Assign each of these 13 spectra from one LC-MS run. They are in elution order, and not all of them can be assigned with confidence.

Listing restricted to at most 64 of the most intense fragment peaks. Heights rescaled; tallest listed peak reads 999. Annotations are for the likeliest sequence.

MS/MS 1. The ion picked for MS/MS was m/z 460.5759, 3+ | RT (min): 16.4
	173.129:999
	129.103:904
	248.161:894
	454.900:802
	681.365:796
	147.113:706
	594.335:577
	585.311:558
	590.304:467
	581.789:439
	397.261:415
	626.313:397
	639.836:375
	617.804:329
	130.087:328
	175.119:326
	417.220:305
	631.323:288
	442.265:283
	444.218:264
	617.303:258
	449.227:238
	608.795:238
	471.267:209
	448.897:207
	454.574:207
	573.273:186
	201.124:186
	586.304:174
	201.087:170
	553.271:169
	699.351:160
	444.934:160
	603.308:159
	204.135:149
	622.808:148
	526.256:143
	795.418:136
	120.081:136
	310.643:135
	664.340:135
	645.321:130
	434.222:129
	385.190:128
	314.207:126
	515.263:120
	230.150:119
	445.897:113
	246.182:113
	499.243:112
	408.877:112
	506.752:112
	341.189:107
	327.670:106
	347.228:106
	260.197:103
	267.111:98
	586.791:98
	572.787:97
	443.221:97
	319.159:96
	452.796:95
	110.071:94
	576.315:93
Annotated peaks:
173.129 → a2
129.103 → y1-H2O
454.900 → prec-NH3+++
681.365 → y6
147.113 → y1
594.335 → y5
585.311 → b5
590.304 → y10++
581.789 → y10-NH3++
639.836 → y11++
617.804 → b11++ isotope
130.087 → y1-NH3
631.323 → y11-NH3++
617.303 → b11++
608.795 → b11-NH3++
471.267 → b4
454.574 → prec-H2O+++
201.124 → b2
699.351 → b6
204.135 → y2
795.418 → y7
120.081 → F immonium
664.340 → y6-NH3
515.263 → b9++
506.752 → b9-NH3++
341.189 → y6++
Shortlist:
- TVRNNNSSRFGK 99%
Modifications: none; Precursor error: -0.5 ppm

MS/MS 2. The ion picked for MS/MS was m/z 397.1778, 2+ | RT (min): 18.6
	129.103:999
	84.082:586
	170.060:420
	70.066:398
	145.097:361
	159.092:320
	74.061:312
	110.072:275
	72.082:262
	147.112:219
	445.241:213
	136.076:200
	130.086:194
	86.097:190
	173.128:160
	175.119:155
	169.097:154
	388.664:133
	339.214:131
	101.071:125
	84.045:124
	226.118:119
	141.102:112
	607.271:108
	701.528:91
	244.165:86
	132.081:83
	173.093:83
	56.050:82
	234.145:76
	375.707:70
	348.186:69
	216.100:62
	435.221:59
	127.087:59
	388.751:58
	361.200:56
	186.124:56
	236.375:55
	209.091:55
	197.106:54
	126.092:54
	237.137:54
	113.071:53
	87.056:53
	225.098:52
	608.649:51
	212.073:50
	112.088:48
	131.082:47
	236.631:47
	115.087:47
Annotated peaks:
129.103 → y1-H2O
84.082 → K-NH3 immonium
159.092 → W immonium
147.112 → y1
130.086 → y1-NH3
388.664 → prec-NH3++
607.271 → y6
234.145 → y2
348.186 → y3
435.221 → y4
87.056 → N immonium
Shortlist:
- WGDSNSK 90%
Modifications: none; Precursor error: +1.0 ppm

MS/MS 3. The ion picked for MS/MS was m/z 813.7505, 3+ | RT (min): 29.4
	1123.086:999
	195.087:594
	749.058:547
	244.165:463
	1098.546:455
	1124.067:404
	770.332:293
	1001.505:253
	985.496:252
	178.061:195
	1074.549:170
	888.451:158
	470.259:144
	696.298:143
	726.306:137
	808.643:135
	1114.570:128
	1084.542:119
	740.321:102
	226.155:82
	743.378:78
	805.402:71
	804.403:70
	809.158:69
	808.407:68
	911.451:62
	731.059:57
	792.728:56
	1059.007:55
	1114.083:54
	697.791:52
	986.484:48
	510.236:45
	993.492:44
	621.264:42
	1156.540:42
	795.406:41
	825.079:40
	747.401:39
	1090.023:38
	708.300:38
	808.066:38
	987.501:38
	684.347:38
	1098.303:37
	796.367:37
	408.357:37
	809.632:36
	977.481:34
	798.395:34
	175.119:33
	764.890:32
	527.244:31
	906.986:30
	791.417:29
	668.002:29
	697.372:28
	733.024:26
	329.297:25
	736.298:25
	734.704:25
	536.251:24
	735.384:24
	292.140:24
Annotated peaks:
1123.086 → y20++
195.087 → b2
749.058 → y20+++
244.165 → y2
1098.546 → b20++
985.496 → b18++
1074.549 → y19++
470.259 → y4
1114.570 → y20-NH3++
226.155 → y2-H2O
808.407 → prec-NH3+++ isotope
911.451 → y9
1114.083 → y20-H2O++
1090.023 → b20-NH3++
808.066 → prec-NH3+++
798.395 → y14++
764.890 → b13++
292.140 → b3
Shortlist:
- GHPPTQILNREREPGSAEPEPK 90%
Modifications: none; Precursor error: -0.2 ppm

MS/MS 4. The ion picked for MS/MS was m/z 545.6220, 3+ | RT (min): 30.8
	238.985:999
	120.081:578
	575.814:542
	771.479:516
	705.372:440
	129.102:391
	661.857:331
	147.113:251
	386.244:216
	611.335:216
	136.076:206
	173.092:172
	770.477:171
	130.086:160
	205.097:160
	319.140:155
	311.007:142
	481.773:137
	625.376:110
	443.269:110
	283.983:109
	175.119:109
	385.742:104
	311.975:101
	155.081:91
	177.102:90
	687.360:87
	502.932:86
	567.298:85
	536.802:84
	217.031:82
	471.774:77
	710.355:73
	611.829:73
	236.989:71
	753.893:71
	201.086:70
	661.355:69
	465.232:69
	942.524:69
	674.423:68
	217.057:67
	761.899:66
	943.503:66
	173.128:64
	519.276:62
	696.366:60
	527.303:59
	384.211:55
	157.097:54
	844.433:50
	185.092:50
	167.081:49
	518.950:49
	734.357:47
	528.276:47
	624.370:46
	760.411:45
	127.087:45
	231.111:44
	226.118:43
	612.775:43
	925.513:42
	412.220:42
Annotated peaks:
575.814 → y10++
705.372 → y13++
661.857 → y12++
611.335 → y11++
175.119 → y1
502.932 → y14+++
567.298 → y10-NH3++
753.893 → y14++
696.366 → y13-H2O++
226.118 → b3
Shortlist:
- AGPSTAPGTGRHWALR 90%
Modifications: none; Precursor error: +0.3 ppm

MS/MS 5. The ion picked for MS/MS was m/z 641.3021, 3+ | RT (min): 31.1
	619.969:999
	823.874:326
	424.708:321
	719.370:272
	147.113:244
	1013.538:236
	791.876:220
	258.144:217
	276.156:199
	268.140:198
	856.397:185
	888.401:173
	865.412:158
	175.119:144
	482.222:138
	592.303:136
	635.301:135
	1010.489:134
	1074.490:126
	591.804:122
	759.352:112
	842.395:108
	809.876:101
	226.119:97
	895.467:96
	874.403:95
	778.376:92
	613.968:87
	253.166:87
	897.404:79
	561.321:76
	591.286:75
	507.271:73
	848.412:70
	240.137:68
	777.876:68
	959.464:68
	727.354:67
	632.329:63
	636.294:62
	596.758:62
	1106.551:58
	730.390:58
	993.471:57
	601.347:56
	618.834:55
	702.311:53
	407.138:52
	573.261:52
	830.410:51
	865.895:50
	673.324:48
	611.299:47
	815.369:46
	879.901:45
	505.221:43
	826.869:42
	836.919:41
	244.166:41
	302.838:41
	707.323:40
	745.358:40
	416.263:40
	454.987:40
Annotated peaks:
619.969 → prec-CH4SO+++
823.874 → b14++
424.708 → y7++
147.113 → y1
258.144 → y2-H2O
276.156 → y2
888.401 → b15++
482.222 → y8++
1010.489 → b9-CH4SO
1074.490 → b9
759.352 → b13++
895.467 → b8-CH4SO
253.166 → b2-NH3
848.412 → y7
959.464 → b8
596.758 → y10++
730.390 → b6
601.347 → b5
830.410 → y7-H2O
815.369 → b14-NH3++
Shortlist:
- LRIAM(ox)ENDDGRTEEEK 99%
Modifications: oxidation on M5; Precursor error: -0.1 ppm

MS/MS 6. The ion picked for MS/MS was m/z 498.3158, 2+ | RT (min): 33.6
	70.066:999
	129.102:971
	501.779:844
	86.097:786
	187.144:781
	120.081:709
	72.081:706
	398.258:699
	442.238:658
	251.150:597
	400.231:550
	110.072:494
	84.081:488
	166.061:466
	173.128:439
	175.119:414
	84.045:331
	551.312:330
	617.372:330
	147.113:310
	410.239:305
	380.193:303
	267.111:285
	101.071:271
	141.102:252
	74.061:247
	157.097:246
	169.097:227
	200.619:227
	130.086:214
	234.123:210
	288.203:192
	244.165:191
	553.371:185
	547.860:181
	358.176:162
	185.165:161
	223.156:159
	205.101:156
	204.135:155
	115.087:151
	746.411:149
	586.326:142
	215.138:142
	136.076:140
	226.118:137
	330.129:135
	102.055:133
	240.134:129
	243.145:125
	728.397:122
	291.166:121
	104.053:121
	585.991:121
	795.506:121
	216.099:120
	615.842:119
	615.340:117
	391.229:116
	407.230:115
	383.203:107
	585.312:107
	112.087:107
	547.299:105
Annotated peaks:
70.066 → P immonium
129.102 → y1-H2O
86.097 → L/I immonium
398.258 → y8++
84.081 → K-NH3 immonium
173.128 → a2
147.113 → y1
130.086 → y1-NH3
244.165 → y2
795.506 → y8
Shortlist:
- SLPAALKAPK 90%
Modifications: none; Precursor error: -0.5 ppm

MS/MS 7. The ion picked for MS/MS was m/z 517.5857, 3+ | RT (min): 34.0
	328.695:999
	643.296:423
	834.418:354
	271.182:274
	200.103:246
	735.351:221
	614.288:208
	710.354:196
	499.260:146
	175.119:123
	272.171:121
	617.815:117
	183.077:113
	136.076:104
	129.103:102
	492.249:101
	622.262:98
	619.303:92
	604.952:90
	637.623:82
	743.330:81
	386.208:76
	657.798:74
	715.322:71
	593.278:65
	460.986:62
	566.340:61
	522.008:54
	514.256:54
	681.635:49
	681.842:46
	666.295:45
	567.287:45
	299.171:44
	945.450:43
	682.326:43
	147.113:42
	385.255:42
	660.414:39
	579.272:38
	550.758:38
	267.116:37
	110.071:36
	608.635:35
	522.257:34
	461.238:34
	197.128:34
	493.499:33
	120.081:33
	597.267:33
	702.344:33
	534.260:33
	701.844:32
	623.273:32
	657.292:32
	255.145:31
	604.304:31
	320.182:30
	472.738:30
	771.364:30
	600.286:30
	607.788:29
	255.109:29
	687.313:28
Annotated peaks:
710.354 → y13++
175.119 → y1
617.815 → y11++
386.208 → y3-NH3
681.842 → y12++
567.287 → y10++
702.344 → y13-NH3++ isotope
701.844 → y13-NH3++
604.304 → y6
Shortlist:
- MGQTMERIGSGVER 90%
Modifications: none; Precursor error: +0.8 ppm

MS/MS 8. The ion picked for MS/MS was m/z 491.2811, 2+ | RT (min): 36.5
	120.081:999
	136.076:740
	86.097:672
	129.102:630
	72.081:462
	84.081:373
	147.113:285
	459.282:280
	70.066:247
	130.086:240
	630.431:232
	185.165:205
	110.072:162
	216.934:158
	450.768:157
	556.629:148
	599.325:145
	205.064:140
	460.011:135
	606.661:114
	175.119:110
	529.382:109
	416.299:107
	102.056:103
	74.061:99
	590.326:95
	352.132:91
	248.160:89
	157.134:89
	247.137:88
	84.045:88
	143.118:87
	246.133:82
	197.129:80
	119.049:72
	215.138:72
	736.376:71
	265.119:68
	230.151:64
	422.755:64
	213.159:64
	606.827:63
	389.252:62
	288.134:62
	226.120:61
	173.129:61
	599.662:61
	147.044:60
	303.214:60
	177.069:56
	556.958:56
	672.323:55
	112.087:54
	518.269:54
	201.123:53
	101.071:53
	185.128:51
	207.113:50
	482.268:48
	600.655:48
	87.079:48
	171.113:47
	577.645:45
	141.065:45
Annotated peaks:
120.081 → F immonium
86.097 → L/I immonium
129.102 → y1-H2O
84.081 → K-NH3 immonium
147.113 → y1
459.282 → prec-CH4SO++
130.086 → y1-NH3
630.431 → y5
205.064 → b2
529.382 → y4
416.299 → y3
74.061 → T immonium
352.132 → b3
389.252 → y6++
288.134 → b3-CH4SO
303.214 → y2
177.069 → a2
112.087 → R-NH3 immonium
141.065 → b2-CH4SO
Shortlist:
- M(ox)GFTILRK 99%
Modifications: oxidation on M1; Precursor error: -0.1 ppm

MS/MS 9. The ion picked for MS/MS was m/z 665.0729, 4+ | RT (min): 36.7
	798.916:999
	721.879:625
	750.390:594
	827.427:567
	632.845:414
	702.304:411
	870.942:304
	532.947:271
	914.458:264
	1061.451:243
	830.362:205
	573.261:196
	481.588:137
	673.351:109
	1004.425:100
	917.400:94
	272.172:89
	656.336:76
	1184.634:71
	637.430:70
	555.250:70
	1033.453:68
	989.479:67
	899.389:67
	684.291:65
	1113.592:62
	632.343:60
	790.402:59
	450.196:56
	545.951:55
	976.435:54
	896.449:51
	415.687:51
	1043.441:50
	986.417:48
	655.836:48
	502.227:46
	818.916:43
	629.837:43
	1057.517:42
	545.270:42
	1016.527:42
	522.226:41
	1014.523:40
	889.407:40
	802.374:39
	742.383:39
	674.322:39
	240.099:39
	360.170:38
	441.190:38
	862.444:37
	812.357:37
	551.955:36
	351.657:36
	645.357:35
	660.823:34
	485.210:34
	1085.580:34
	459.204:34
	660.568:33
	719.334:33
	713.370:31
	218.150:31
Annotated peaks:
798.916 → y14++
721.879 → y12++
750.390 → y13++
827.427 → y15++
702.304 → b6
870.942 → y16++
532.947 → y14+++
914.458 → y17++
1061.451 → b10
830.362 → b7
573.261 → b5
481.588 → y12+++
673.351 → y11++
1004.425 → b9
917.400 → b8
555.250 → b5-H2O
1033.453 → a10
989.479 → y8
899.389 → b8-H2O
684.291 → b6-H2O
790.402 → y14-NH3++
450.196 → b8-H2O++
976.435 → a9
415.687 → b7++
1043.441 → b10-H2O
986.417 → b9-H2O
502.227 → b4
818.916 → y15-NH3++
629.837 → y10++
545.270 → a5
522.226 → b10-H2O++
889.407 → a8
802.374 → a7
812.357 → b7-H2O
551.955 → y15+++
351.657 → b6++
660.823 → prec-NH3++++
459.204 → b8++
660.568 → prec-H2O++++
713.370 → y12-NH3++
Shortlist:
- ERESAEQSSGPGPSLRPQNSTTWR 99%
Modifications: none; Precursor error: +1.3 ppm

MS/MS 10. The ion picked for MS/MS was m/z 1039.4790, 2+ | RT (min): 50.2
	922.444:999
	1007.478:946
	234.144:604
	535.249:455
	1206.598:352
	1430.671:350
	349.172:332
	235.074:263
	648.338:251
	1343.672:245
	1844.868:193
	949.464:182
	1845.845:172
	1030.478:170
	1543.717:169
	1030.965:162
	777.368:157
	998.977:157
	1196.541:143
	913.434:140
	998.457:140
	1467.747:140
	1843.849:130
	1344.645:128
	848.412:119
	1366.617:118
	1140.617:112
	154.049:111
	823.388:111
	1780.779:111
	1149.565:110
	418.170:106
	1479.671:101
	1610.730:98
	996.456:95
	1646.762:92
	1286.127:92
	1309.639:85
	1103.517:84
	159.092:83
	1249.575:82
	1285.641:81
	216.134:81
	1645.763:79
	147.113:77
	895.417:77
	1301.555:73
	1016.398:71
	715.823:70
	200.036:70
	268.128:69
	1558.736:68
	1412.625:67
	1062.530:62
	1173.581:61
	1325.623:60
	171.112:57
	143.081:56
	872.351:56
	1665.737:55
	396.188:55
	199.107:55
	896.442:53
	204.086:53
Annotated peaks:
922.444 → y17++
1007.478 → prec-CH4SO++
234.144 → y2
535.249 → y4
1206.598 → y11
1430.671 → y13
349.172 → y3
235.074 → b2
648.338 → y5
1343.672 → y12
949.464 → y8
1030.478 → prec-H2O++
1543.717 → b15
1030.965 → prec-NH3++
777.368 → y6
913.434 → y17-H2O++
1843.849 → y17
848.412 → y7
1366.617 → b14-CH4SO
823.388 → y15++
1149.565 → y10
1646.762 → y15 isotope
159.092 → W immonium
216.134 → y2-H2O
1645.763 → y15
147.113 → y1
1301.555 → b13
1016.398 → b10
715.823 → b14++
268.128 → b3-CH4SO
1558.736 → y14
1412.625 → b14-H2O
1062.530 → y9
1325.623 → y12-H2O
171.112 → int. PT-CO
872.351 → b8
199.107 → int. PT
Shortlist:
- SM(ox)PTSQSHGSLTAELWDSK 99%
Modifications: oxidation on M2; Precursor error: +0.6 ppm

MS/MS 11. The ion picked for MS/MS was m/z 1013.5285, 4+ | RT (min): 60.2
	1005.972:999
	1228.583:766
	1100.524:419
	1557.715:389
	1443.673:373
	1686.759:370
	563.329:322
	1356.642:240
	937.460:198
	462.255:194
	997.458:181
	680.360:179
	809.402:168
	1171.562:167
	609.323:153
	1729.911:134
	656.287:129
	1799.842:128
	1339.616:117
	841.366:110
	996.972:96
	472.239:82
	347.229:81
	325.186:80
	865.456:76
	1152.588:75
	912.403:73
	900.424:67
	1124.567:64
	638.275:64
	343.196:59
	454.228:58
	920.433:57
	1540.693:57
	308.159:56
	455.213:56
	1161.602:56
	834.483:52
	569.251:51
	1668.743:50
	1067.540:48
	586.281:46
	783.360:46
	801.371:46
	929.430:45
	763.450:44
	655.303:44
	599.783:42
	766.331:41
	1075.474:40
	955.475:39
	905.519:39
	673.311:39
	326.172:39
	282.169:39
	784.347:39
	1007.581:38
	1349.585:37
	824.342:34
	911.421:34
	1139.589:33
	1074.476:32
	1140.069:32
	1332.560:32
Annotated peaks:
563.329 → y5
937.460 → b8-H2O
1729.911 → y17
865.456 → y17++
1152.588 → b23-H2O++
1161.602 → b23++
834.483 → y8
1067.540 → b21++
763.450 → y7
599.783 → b11++
955.475 → b8
905.519 → y9
282.169 → y5++
Shortlist:
- QERENAARGADGKPPSLTLAASTPGPEETLTAATVPPPPR 60%
- something unlisted 40%

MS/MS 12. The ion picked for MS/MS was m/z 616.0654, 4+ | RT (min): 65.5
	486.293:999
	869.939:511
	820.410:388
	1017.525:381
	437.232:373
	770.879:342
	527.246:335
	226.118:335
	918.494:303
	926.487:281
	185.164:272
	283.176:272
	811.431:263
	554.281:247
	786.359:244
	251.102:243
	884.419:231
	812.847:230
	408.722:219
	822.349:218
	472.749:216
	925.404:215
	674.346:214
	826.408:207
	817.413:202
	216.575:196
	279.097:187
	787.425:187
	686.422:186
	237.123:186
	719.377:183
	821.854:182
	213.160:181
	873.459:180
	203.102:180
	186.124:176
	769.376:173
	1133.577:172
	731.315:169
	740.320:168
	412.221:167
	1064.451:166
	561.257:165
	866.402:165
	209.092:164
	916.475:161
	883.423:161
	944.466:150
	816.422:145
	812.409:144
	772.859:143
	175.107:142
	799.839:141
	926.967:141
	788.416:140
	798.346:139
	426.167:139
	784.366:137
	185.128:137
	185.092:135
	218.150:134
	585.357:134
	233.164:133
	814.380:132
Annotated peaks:
869.939 → y17++
820.410 → y16++
770.879 → y15++
926.487 → y18++
811.431 → y9
817.413 → b14-NH3++
186.124 → y2-H2O
185.128 → b2
Shortlist:
- LADYFIVVGYDHEKPGPGEGLGK 90%
Modifications: none; Precursor error: -0.0 ppm

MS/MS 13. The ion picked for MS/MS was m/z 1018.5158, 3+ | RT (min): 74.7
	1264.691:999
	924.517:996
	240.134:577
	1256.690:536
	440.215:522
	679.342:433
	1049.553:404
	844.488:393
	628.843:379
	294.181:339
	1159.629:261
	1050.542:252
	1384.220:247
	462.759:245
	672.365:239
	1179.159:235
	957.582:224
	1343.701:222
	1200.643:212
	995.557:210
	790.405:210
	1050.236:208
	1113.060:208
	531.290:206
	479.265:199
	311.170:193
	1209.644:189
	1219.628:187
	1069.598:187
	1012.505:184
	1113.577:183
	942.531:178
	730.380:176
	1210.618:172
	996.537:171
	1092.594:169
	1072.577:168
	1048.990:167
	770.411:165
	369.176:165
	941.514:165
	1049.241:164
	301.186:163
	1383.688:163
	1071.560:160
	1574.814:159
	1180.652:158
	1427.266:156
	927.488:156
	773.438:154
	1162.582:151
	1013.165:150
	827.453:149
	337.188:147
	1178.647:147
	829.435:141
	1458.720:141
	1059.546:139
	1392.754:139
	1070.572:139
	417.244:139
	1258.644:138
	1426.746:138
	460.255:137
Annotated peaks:
1256.690 → y11
844.488 → y7
628.843 → y11++
1159.629 → y10
672.365 → y12++
957.582 → y8
1343.701 → y12
1113.060 → y20++
479.265 → b8++
1012.505 → prec-H2O+++
730.380 → b6
1210.618 → y22-NH3++
996.537 → b9-H2O
1048.990 → b19++
1383.688 → y25++
773.438 → y6
1162.582 → y21++
827.453 → y7-NH3
829.435 → b7
1458.720 → y13
Shortlist:
- WTSLELVKGTYTTDDSPSDIAEIRLDK 90%
Modifications: none; Precursor error: +0.5 ppm

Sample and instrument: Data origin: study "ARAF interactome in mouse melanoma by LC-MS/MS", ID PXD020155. The sample derives from Mus musculus. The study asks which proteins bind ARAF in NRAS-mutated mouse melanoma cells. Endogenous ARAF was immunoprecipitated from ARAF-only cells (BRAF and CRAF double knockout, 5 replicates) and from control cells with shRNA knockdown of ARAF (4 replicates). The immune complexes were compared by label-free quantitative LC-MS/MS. Experimental condition: strain: NRAS-mutated mouse melanoma cells; material: cultured melanoma cells; medium: HAM F-12 with 10% fetal bovine serum; extract: anti-ARAF immunoprecipitation, on-bead tryptic digest. The enzyme used for digestion was trypsin. The fragmentation method was HCD, and the measurements were made on Q Exactive HF-X.